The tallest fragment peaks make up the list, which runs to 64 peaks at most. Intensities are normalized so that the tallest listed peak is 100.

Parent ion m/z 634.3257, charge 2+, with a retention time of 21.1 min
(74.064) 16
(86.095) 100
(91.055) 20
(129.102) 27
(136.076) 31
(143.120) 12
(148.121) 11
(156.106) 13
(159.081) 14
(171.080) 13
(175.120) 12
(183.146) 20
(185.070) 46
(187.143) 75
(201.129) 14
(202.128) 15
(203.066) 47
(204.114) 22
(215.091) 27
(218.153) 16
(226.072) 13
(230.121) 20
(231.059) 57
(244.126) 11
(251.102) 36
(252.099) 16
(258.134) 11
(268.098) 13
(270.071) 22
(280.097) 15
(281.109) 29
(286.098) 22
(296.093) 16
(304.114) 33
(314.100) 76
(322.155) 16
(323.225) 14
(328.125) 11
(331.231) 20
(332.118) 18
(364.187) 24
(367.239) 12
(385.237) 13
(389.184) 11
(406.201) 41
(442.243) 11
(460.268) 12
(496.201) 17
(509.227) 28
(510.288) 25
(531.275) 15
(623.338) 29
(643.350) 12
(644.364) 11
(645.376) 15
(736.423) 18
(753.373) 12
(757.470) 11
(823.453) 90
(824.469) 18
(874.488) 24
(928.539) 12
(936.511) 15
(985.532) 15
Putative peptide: DDTISIYELAK [confident, 99%]
Calculated mass: 1266.6343 Da | Matched intensity: 47% | Bond coverage: 8 of 10 | Protein's organism: Apis mellifera
Ions assigned:
86.095 → immonium L/I
823.453 → y7
314.100 → b3-18
231.059 → b2
203.066 → a2
406.201 → internal-IYE
304.114 → a3
136.076 → immonium Y
623.338 → y5
129.102 → y1-18
510.288 → y9-18^2
364.187 → internal-SIY
331.231 → y3
736.423 → y6
332.118 → b3
824.469 → y7 isotope
218.153 → y2
936.511 → y8
201.129 → y2-17
460.268 → y4

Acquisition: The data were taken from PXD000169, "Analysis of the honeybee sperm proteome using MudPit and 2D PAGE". Source organism: Apis mellifera. Peptides were generated by digestion with trypsin.